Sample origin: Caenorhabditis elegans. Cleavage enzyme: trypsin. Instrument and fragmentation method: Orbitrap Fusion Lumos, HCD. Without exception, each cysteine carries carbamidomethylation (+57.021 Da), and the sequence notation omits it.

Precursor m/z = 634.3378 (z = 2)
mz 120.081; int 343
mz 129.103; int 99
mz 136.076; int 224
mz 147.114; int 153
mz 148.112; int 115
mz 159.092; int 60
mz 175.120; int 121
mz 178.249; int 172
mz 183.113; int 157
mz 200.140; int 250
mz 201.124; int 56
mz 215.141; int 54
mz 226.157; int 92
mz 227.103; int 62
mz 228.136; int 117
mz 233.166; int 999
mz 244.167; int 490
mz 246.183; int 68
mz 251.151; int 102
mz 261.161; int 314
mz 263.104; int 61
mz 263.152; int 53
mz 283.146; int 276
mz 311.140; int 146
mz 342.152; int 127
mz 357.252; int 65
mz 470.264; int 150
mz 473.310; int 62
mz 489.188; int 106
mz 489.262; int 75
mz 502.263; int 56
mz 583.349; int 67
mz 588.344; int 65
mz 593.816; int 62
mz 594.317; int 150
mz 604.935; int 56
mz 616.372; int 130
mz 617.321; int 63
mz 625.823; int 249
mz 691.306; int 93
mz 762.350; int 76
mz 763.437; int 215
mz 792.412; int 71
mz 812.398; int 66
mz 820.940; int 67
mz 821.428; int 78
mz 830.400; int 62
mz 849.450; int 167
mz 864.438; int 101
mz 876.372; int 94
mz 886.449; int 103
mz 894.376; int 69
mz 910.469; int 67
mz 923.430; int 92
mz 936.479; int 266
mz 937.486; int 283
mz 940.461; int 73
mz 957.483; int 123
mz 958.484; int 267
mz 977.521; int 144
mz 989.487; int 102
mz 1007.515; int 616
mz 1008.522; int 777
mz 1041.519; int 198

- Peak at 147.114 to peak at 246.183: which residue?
  Peak-to-peak difference 99.069; matches valine (V), residue mass 99.068.

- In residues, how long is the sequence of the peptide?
  Its length is 12 residues.

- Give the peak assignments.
  147.114 -> y(1) +K | 246.183 -> y(2) +V | 473.310 -> y(4) +QV | 588.344 -> y(5) +D | 849.450 -> y(8) +GGF | 936.479 -> y(9) +S | 1007.515 -> y(10) +A | 261.161 -> b(2) +FI | 923.430 -> b(9) | 129.103 -> y(1)-H2O | 233.166 -> a(2) | 625.823 -> precursor-NH3²⁺ | 120.081 -> imm. F | 937.486 -> y(9)+i | 1008.522 -> y(10)+i

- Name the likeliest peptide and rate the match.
  FIASGGFDQVVK
Confidence: near certain

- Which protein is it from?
  WD_REPEATS_REGION domain-containing protein (CELE_T02H6.1, A9D0C6), residues 210 to 221.

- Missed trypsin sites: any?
  No missed cleavages.

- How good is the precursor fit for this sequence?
  The error is +0.2 ppm, given a calculated m/z of 634.3377.

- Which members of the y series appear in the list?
  y1, y2, y4, y5, y8, y9 and y10.